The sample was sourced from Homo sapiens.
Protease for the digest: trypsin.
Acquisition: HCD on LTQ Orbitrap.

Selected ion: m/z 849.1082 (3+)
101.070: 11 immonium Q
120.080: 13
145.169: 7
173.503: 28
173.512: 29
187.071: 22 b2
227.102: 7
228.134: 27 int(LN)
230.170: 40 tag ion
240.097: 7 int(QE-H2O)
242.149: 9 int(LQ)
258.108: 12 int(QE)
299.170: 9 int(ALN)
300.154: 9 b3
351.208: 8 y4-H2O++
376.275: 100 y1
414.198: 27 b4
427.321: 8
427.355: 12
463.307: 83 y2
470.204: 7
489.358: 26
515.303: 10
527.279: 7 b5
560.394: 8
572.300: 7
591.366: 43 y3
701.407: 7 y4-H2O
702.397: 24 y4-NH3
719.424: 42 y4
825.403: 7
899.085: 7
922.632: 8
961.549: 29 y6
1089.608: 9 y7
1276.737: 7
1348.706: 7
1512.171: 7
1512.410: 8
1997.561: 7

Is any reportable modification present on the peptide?
Yes, it is modified: a TMT 6/10/11-plex tag on K20.

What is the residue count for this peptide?
The peptide has 20 residues.

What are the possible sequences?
{"DALNLAQMQEQTLQLEQQSK(tmt)": "99%"}

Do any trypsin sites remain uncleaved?
None.

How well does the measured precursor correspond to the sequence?
Referenced to the computed m/z of 849.1092, the error is -1.1 ppm.